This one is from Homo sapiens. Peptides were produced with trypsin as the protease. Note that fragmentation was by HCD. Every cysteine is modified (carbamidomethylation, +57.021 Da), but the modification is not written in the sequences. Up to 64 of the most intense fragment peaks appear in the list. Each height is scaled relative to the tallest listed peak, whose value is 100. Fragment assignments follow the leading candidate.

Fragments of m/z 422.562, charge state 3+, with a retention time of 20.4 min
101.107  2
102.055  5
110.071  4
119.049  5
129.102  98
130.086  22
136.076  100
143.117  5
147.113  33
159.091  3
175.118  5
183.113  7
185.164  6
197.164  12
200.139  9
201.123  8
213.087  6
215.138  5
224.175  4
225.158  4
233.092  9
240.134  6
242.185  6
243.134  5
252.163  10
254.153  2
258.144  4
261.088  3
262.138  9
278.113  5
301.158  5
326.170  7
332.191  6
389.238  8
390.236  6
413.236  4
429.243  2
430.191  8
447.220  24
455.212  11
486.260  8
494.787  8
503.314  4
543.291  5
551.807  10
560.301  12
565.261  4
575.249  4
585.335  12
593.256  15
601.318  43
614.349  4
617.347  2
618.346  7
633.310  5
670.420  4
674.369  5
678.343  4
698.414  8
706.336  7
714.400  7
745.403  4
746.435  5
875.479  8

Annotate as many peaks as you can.
m/z 147.113: y1
m/z 262.138: y2
m/z 390.236: y3
m/z 503.314: y4
m/z 252.163: y4^2
m/z 618.346: y5
m/z 746.435: y6
m/z 875.479: y7
m/z 494.787: y8^2
m/z 551.807: y9^2
m/z 278.113: b2
m/z 129.102: y1-18
m/z 130.086: y1-17
m/z 601.318: y5-17
m/z 301.158: y5-17^2
m/z 429.243: y7-18^2
m/z 543.291: y9-17^2
m/z 261.088: b2-17
m/z 215.138: internal LE-28
m/z 240.134: internal EK-18
m/z 242.185: internal LK
m/z 243.134: internal LE
m/z 258.144: internal EK
m/z 101.107: Imm-K
m/z 102.055: Imm-E
m/z 136.076: Imm-Y

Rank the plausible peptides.
YNLEKDLKDK
Confidence: 99%

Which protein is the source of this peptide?
Tektin-1 (TEKT1, Q969V4), residues 169 to 178.